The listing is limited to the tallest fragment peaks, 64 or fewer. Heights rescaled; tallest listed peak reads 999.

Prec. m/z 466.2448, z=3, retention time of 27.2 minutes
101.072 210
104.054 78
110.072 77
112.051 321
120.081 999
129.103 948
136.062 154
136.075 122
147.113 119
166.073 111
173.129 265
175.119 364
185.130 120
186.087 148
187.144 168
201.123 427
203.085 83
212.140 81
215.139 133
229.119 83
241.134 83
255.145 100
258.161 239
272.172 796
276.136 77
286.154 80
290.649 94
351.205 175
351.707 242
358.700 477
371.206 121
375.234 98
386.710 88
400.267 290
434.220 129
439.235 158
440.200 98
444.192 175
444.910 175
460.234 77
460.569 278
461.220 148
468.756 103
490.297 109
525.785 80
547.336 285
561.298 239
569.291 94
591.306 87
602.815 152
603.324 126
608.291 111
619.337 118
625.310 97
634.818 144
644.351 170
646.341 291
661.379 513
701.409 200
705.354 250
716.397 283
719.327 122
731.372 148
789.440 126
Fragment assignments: 175.119 [y1], 272.172 [y2], 400.267 [y3], 547.336 [y4], 661.379 [y5], 789.440 [y6], 468.756 [y7^2], 561.298 [y9^2], 634.818 [y10^2], 276.136 [b2], 461.220 [b4], 608.291 [b5], 255.145 [y2-NH3], 644.351 [y5-NH3], 386.710 [y6-NH3^2], 602.815 [y10-CH4SO^2], 212.140 [b2-CH4SO], 444.192 [b4-NH3], 444.910 [precursor-CH4SO^3], 460.569 [precursor-NH3^3], 186.087 [internal AN], 101.072 [Imm-Q], 104.054 [Imm-M], 120.081 [Imm-F]
Leading candidate: KM(ox)ANFQNFKPR
Probability correct: 99%
Other candidates: n/a
Modifications: oxidation on M2
Precursor error: +3.2 ppm
Cleavages seen: 9 of 10
From protein: Hypoxia-inducible factor 1-alpha inhibitor (HIF1AN, Q9NWT6)
Location: 107-117
Organism: Homo sapiens
Neutral mass: 1395.713 Da

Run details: The sample under study is from Homo sapiens. The sample: strain: HEK293T; medium: DMEM with 10% fetal calf serum and 2 mM glutamine; method: Q Exactive, HCD, label-free. For digestion, trypsin was used. Fragmented by HCD.